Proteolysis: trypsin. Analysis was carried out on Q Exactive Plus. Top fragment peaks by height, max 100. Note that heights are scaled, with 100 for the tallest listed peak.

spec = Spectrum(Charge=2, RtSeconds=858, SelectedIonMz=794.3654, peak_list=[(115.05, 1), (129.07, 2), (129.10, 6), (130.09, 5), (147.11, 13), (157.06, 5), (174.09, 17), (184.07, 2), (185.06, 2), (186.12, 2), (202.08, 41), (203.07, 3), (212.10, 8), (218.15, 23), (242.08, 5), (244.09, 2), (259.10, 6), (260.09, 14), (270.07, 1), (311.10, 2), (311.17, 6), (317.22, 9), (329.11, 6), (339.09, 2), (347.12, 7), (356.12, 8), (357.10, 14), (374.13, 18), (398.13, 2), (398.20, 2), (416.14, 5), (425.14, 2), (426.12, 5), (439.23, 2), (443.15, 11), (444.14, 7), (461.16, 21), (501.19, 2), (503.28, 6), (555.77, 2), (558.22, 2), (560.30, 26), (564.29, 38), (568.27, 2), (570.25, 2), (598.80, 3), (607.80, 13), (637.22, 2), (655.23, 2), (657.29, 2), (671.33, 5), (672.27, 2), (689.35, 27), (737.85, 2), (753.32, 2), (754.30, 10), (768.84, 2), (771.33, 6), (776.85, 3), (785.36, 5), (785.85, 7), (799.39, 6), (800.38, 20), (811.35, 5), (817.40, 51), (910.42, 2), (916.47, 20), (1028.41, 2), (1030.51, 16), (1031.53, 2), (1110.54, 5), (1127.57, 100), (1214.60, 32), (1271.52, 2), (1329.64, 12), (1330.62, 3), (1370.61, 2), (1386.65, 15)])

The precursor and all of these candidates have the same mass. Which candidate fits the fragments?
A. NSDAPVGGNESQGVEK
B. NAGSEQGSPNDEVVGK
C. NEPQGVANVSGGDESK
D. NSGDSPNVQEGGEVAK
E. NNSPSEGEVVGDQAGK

D, peptide NSGDSPNVQEGGEVAK. b and y ions matched to peaks: 5 for A, 1 for B, 2 for C, 22 for D and 1 for E.

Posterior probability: 0.99
Fragment annotation:
mz,ion
115.05,int GG
129.10,y1-H2O
130.09,y1-NH3
147.11,y1
174.09,a2
184.07,b2-H2O
185.06,b2-NH3
202.08,b2
203.07,int DS
212.10,int PN
218.15,y2
242.08,b3-NH3
244.09,int EGG
259.10,b3
260.09,int SGD
311.17,int PNV
317.22,y3
347.12,int SGDS
356.12,b4-H2O
357.10,b4-NH3
374.13,b4
398.20,int SPNV
439.23,int PNVQ
443.15,b5-H2O
444.14,b5-NH3
461.16,b5
503.28,y5
555.77,y11-NH3 2+
558.22,b6
560.30,y6
564.29,y11 2+
568.27,int PNVQE
598.80,y12-H2O 2+
607.80,y12 2+
655.23,b7-NH3
689.35,y7
753.32,b8-H2O
754.30,b8-NH3
771.33,b8
785.36,parent-H2O 2+
785.85,parent-NH3 2+
799.39,y8-H2O
800.38,y8-NH3
817.40,y8
916.47,y9
1030.51,y10
1110.54,y11-NH3
1127.57,y11
1214.60,y12
1271.52,b13
1329.64,y13
1386.65,y14